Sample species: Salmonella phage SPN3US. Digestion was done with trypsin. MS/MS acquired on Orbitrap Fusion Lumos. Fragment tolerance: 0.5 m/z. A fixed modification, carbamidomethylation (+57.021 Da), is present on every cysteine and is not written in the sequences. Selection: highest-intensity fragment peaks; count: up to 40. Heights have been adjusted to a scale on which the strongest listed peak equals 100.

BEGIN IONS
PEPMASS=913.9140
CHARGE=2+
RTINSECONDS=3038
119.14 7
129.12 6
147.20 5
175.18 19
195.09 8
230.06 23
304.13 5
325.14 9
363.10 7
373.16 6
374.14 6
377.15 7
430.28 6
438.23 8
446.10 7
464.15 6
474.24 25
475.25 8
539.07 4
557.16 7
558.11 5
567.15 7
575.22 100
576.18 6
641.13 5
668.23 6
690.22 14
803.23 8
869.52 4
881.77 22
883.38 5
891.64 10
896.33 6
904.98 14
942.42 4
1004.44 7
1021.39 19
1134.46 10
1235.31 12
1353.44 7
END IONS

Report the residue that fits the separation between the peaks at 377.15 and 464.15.
Delta = 87.00; match: serine (S) (residue mass 87.03).

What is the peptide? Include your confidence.
TQM[Oxidation]SQTIW[Dioxidation]LDPSSER [90%]

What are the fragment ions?
y1 175.18; b2 230.06; y2 304.13; y3-H2O 373.16; y3-NH3 374.14; b3 377.15; b4-H2O 446.10; b4 464.15; y5-H2O 557.16; y5 575.22; y5 M+1 576.18; y6 690.22; y7 803.23; precursor-H2O^2 904.98; y8-NH3 1004.44; y8 1021.39; y9 1134.46

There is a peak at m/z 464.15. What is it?
The identity of the m/z 464.15 peak is b4: the first 4 residues (TQMS), charge 1+.

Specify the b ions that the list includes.
b2, b3 and b4.

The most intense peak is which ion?
The peak at m/z 575.22 belongs to y5, i.e. the last 5 residues (PSSER), charge 1+.